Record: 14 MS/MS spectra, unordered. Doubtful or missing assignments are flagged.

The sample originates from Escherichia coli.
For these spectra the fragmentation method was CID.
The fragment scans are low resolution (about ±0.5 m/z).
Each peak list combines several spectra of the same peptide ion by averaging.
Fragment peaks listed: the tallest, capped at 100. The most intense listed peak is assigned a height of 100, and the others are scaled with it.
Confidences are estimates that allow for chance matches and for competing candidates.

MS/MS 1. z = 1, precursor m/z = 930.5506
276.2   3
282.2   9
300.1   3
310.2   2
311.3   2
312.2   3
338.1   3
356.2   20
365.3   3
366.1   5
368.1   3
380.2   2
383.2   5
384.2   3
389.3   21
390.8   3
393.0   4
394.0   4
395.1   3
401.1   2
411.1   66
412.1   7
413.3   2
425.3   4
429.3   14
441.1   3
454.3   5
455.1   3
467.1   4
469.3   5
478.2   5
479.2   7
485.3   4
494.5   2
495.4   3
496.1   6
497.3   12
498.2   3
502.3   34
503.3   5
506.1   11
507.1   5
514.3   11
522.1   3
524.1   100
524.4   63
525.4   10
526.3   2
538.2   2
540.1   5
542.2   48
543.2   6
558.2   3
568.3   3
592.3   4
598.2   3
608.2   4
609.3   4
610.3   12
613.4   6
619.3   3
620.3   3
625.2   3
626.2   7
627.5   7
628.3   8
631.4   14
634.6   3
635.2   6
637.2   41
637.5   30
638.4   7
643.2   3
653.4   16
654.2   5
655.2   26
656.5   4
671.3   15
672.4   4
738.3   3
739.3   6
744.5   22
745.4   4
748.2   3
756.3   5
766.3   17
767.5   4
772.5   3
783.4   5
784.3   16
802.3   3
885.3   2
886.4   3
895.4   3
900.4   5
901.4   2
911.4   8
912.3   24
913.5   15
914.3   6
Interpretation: SVLELIEK
P(correct): 99%
Other contenders: none found
Annotation:
389.3: y3
411.1: b4-H2O
412.1: b4-H2O isotope
429.3: b4
502.3: y4
503.3: y4 isotope
514.3: a5
524.1: b5-H2O
542.2: b5
543.2: b5 isotope
631.4: y5
637.2: b6-H2O
744.5: y6
745.4: y6 isotope
766.3: b7-H2O
784.3: b7

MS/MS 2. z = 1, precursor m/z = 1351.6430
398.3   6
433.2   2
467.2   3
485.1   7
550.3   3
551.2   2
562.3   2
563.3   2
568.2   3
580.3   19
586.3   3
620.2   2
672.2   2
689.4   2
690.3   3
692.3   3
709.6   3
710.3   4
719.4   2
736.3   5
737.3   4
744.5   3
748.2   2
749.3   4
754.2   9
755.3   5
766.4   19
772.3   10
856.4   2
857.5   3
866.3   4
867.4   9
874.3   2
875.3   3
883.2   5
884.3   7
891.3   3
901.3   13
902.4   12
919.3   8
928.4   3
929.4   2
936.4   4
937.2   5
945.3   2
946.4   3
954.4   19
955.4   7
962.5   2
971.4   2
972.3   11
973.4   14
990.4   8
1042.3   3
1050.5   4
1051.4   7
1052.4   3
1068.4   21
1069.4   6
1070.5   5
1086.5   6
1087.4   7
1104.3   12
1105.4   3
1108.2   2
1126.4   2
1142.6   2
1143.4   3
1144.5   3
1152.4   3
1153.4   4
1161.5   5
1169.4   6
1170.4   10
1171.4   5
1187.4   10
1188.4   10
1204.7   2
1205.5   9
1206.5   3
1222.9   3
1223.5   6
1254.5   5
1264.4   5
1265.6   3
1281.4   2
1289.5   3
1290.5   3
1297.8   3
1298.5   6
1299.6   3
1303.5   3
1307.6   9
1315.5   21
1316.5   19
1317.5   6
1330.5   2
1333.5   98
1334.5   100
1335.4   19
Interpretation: PWNSTWFANTK
P(correct): 99%
Other contenders: none found
Annotation:
562.3: y5-H2O
580.3: y5
754.2: b6-H2O
755.3: b6-H2O isotope
766.4: y6
772.3: b6
867.4: y7
901.3: b7-H2O
954.4: y8
955.4: y8 isotope
972.3: b8-H2O
990.4: b8
1068.4: y9
1069.4: y9 isotope
1104.3: b9
1105.4: b9 isotope
1187.4: b10-H2O
1188.4: b10-H2O isotope
1205.5: b10
1206.5: b10 isotope
1333.5: precursor-H2O
1334.5: precursor-NH3

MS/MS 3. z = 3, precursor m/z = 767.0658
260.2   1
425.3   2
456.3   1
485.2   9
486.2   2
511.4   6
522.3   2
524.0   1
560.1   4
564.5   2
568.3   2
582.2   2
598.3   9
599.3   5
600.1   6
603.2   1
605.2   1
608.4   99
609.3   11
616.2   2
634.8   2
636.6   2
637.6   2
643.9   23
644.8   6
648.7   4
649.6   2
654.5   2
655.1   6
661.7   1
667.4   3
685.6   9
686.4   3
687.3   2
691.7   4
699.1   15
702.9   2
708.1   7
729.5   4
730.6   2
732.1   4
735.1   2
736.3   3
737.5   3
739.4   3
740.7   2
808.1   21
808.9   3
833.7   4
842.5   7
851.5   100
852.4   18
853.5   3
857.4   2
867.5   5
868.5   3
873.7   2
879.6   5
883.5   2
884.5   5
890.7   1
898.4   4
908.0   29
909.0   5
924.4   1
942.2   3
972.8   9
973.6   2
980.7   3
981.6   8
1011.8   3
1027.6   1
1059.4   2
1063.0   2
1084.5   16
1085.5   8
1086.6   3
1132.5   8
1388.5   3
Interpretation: Q(pyro)LIFLSSLQAPPHEQSDHLR
P(correct): 99%
Other contenders: none found
Annotation:
425.3: y3
485.2: b4
486.2: b4 isotope
511.4: y8^2
598.3: b5
608.4: y10^2
643.9: y11^2
667.4: b6-H2O
685.6: b6
686.4: b6 isotope
808.1: y14^2
851.5: y15^2
884.5: y7
908.0: y16^2
972.8: y17-H2O^2 or y17-NH3^2
981.6: y17^2
1084.5: b10
1085.5: b10 isotope

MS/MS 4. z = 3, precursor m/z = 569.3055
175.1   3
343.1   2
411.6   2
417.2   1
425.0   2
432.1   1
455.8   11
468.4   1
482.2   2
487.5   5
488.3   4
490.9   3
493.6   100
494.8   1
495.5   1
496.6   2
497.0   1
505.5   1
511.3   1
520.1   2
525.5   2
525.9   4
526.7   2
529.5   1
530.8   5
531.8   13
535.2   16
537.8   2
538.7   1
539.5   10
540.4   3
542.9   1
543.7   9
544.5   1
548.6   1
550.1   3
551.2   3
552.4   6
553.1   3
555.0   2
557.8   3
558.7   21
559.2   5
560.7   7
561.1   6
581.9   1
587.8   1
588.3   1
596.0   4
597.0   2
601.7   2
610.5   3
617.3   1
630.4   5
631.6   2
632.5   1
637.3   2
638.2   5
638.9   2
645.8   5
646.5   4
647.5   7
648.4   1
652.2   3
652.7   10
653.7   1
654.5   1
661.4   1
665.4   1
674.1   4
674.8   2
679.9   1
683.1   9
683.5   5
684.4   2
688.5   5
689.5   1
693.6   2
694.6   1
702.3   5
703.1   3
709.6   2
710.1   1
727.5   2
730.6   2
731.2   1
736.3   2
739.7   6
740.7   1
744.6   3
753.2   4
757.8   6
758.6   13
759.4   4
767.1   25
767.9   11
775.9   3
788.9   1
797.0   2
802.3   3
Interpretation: NNNFFIQLIDQALR
P(correct): 40%
Other contenders: none found
Annotation:
175.1: y1
535.2: y9^2
543.7: b9-H2O^2
637.3: b5

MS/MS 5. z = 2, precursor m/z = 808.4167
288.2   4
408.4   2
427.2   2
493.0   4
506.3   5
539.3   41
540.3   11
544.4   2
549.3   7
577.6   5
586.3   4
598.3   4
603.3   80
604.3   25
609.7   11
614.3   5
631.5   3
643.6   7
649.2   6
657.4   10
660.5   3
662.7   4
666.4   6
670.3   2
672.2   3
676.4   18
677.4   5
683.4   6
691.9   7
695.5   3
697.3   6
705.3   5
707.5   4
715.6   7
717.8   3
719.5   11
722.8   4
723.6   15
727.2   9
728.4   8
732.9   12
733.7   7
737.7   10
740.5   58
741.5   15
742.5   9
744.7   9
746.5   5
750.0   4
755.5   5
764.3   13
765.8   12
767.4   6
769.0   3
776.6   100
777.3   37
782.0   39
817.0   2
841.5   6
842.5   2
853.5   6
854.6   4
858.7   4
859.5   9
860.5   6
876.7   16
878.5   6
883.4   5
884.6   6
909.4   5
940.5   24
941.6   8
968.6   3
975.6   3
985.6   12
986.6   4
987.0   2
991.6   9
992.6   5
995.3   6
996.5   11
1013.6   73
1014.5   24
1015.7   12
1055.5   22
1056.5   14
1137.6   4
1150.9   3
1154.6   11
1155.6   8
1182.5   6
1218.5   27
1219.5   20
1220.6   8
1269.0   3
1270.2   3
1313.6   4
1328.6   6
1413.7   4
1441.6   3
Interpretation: VANIYDSLHPAM(ox)LR
P(correct): 99%
Other contenders: none found
Annotation:
288.2: y2
506.3: y4
544.4: b5-NH3
586.3: y5-NH3
603.3: y5
604.3: y5 isotope
609.7: y10^2
657.4: y11-H2O^2
676.4: b6
677.4: b6 isotope
723.6: y12^2
740.5: y6
741.5: y6 isotope
746.5: b7-NH3
853.5: y7
854.6: y7 isotope
859.5: b8-NH3
860.5: b8-NH3 isotope
876.7: b8
940.5: y8
941.6: y8 isotope
985.6: a9
996.5: b9-NH3
1013.6: b9
1014.5: b9 isotope
1055.5: y9
1056.5: y9 isotope
1218.5: y10
1219.5: y10 isotope
1313.6: y11-H2O
1328.6: b12
1441.6: b13

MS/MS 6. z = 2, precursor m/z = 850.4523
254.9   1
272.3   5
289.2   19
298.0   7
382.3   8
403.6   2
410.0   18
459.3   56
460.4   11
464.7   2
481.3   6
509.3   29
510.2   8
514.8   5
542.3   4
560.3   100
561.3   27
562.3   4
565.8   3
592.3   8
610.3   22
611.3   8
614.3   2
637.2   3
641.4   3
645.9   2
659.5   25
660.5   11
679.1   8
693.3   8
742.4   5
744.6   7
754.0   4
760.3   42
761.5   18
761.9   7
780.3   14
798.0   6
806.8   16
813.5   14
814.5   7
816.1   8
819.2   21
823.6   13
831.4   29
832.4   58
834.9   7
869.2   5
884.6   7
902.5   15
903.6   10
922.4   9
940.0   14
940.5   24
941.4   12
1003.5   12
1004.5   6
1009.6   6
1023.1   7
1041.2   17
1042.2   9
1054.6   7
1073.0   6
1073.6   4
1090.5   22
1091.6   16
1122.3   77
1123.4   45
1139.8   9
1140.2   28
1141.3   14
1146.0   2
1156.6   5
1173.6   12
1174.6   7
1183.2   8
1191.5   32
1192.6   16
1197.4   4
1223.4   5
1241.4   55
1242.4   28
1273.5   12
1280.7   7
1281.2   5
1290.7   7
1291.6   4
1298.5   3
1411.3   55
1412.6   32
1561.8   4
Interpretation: Q(pyro)GGALVTSTAATVTGINR
P(correct): 99%
Other contenders: none found
Annotation:
289.2: y2
410.0: b5
459.3: y4
460.4: y4 isotope
481.3: a6
509.3: b6
510.2: b6 isotope
542.3: y5-H2O
560.3: y5
561.3: y5 isotope
592.3: b7-H2O
610.3: b7
611.3: b7 isotope
641.4: y6-H2O
659.5: y6
660.5: y6 isotope
679.1: b8-H2O
742.4: y7-H2O
760.3: y7
780.3: b9-H2O
813.5: y8-H2O
831.4: y8
869.2: b10
884.6: y9-H2O
902.5: y9
903.6: y9 isotope
922.4: b11-H2O
940.5: b11
941.4: b11 isotope
1003.5: y10
1004.5: y10 isotope
1041.2: b12
1042.2: b12 isotope
1073.6: y11-NH3
1090.5: y11
1091.6: y11 isotope
1173.6: y12-H2O
1191.5: y12
1192.6: y12 isotope
1241.4: b14
1242.4: b14 isotope
1280.7: b15-H2O
1290.7: y13
1291.6: y13 isotope
1298.5: b15

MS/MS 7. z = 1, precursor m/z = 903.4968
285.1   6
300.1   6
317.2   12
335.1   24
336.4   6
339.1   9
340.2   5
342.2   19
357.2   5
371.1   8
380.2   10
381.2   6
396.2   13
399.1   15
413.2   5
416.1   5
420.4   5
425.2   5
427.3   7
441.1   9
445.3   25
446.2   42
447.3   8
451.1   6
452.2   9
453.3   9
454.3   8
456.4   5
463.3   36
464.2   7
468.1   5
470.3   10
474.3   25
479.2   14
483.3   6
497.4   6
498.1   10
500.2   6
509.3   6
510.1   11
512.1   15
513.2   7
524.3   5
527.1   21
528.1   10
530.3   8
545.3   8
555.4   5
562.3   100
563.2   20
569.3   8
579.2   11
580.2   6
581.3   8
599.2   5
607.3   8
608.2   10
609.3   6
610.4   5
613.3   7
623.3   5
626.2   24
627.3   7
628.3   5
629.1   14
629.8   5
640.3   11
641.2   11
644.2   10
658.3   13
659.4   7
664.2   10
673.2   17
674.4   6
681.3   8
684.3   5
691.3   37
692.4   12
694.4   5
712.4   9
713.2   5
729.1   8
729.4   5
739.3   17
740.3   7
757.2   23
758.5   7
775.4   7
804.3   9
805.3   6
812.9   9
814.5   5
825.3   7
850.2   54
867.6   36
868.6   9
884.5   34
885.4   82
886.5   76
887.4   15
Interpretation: VLEVQGMK
P(correct): 99%
Other contenders: none found
Annotation:
335.1: y3
342.2: b3
446.2: y4-NH3
447.3: y4-NH3 isotope
463.3: y4
464.2: y4 isotope
562.3: y5
563.2: y5 isotope
691.3: y6
692.4: y6 isotope
739.3: b7-H2O
740.3: b7-H2O isotope
804.3: y7
805.3: y7 isotope
885.4: precursor-H2O

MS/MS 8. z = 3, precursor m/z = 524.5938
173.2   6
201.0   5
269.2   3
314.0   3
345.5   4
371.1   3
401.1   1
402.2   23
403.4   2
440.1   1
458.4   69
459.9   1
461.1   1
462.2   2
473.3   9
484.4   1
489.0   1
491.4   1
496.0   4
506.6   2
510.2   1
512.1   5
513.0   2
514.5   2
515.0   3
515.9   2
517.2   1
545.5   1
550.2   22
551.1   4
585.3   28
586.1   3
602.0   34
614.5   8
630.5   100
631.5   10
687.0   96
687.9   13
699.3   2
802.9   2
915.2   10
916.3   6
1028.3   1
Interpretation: TPPC(cam)C(cam)DALIAAGVAR
P(correct): 90%
Other contenders: none found
Annotation:
173.2: y3^2
402.2: y4
403.4: y4 isotope
458.4: b8^2
473.3: y5
515.0: b9^2
550.2: b10^2
614.5: b12^2
687.0: y13^2
915.2: b8
916.3: b8 isotope

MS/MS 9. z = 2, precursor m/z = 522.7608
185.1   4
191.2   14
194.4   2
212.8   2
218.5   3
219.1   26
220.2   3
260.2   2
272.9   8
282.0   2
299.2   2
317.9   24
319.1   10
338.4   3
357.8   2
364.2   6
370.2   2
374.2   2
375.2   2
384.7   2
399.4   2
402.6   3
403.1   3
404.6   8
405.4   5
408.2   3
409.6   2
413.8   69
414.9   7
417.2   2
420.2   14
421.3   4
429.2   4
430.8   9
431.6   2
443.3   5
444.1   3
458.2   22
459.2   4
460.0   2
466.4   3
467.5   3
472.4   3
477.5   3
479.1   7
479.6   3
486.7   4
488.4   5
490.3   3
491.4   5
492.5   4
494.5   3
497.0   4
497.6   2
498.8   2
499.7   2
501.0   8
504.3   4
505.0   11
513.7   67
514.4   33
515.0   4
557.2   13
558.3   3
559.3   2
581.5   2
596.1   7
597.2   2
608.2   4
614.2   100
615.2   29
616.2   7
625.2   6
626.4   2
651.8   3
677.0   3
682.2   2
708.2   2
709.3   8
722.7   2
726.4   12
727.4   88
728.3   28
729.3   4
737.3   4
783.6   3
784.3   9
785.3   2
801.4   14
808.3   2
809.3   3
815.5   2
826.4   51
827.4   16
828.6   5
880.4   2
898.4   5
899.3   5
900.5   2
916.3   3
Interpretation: SMVIGHTGDK
P(correct): 99%
Other contenders: none found
Annotation:
191.2: a2
219.1: b2
317.9: b3
413.8: y8^2
420.2: y4
421.3: y4 isotope
513.7: precursor-H2O^2
557.2: y5
558.3: y5 isotope
614.2: y6
615.2: y6 isotope
625.2: b6
726.4: b7
727.4: y7
728.3: y7 isotope
826.4: y8
827.4: y8 isotope
880.4: b9-H2O
898.4: b9

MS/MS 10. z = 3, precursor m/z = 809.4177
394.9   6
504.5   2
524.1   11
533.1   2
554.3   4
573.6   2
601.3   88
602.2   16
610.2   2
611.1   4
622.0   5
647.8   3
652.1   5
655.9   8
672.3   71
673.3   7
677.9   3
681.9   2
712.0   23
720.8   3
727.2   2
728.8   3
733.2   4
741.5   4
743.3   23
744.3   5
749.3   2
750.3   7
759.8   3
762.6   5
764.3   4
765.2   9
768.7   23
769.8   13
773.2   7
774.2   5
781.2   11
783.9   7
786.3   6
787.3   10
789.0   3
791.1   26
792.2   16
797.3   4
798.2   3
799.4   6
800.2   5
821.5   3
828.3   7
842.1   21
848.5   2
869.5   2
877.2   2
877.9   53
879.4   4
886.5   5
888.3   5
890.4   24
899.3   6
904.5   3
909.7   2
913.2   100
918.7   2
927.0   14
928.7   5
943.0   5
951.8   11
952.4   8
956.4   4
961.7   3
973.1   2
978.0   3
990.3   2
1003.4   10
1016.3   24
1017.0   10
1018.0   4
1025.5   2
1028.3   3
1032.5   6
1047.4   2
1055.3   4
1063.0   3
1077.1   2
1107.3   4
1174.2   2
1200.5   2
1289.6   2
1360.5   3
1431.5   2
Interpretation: Q(pyro)ALVEQM(ox)QPGSAALIFAAPEVTR
P(correct): 99%
Other contenders: none found
Annotation:
524.1: b5
601.3: y5
602.2: y5 isotope
652.1: b6
655.9: b13^2
672.3: y6
743.3: y7
744.3: y7 isotope
750.3: y15^2
768.7: b15^2
781.2: b7-H2O
799.4: b7
842.1: b16^2
877.9: b17^2
890.4: y8
913.2: b18^2
951.8: y18^2
1003.4: y9
1016.3: y19^2

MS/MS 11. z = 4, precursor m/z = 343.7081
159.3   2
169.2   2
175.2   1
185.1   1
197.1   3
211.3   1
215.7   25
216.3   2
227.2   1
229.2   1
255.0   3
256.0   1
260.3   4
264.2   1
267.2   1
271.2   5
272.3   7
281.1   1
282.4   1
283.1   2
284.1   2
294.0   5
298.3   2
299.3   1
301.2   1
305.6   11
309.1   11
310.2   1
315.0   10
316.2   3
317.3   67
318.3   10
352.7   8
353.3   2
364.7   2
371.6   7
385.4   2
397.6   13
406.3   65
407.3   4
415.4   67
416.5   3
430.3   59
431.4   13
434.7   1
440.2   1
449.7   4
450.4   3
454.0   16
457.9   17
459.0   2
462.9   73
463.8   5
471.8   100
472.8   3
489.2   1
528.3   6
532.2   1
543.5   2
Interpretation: RHSFISTLLGIK
P(correct): 99%
Other contenders: none found
Annotation:
215.7: y4^2
260.3: y2
315.0: b8^3
317.3: y3
406.3: y11^3 or b7-H2O^2
415.4: b7^2
430.3: y4
431.4: y4 isotope
462.9: b8-H2O^2
471.8: b8^2
543.5: y5

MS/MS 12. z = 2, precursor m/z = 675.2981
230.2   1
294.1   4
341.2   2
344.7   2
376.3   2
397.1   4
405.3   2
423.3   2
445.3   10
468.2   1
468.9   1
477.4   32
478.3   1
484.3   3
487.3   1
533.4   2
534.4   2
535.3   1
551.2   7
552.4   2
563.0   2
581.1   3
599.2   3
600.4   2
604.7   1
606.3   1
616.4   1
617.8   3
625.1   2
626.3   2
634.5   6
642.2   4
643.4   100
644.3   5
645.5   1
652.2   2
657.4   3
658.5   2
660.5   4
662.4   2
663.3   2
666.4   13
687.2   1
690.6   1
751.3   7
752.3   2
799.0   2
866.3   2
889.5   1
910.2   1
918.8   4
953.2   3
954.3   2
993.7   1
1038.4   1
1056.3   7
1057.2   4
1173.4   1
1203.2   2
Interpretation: Q(pyro)GLDSDAEKEM(ox)K
P(correct): 99%
Other contenders: none found
Annotation:
294.1: y2
376.3: y6^2
397.1: b4
477.4: y8^2
484.3: b5
551.2: y4
581.1: b6-H2O
599.2: b6
642.2: a7
663.3: y5-NH3
666.4: precursor-H2O^2
751.3: y6
752.3: y6 isotope
866.3: y7
1056.3: b10
1057.2: b10 isotope

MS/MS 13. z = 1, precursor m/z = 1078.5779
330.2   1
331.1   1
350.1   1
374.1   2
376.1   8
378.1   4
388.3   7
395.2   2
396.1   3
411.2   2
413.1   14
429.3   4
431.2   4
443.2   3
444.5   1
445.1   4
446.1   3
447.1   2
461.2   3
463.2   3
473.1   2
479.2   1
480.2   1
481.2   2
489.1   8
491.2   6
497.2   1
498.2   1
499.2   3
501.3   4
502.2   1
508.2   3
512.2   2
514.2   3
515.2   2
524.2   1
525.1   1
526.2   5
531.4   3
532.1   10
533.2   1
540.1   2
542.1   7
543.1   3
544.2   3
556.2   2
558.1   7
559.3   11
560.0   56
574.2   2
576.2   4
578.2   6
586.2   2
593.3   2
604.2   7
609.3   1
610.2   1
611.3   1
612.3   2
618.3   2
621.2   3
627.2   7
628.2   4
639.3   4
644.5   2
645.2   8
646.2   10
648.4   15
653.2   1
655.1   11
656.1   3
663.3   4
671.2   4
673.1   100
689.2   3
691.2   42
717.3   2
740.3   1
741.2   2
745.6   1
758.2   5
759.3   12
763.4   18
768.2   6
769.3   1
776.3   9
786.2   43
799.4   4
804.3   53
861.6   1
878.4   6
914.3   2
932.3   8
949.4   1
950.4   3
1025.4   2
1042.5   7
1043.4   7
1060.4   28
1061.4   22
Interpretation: SLDDFLIKQ
P(correct): 99%
Other contenders: none found
Annotation:
413.1: b4-H2O
560.0: b5-H2O
648.4: y5
673.1: b6-H2O
691.2: b6
763.4: y6
776.3: a7
786.2: b7-H2O
804.3: b7
1060.4: precursor-H2O

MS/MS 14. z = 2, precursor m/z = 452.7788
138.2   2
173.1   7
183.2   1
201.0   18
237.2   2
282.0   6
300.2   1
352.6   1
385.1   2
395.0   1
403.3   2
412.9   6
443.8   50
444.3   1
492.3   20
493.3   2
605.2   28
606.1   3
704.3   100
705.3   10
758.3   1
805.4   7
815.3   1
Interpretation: VTVLPTFK
P(correct): 99%
Other contenders: none found
Annotation:
173.1: a2
201.0: b2
282.0: b3-H2O
385.1: a4
403.3: y7^2
443.8: precursor-H2O^2
492.3: y4
493.3: y4 isotope
605.2: y5
606.1: y5 isotope
704.3: y6
705.3: y6 isotope
758.3: b7
805.4: y7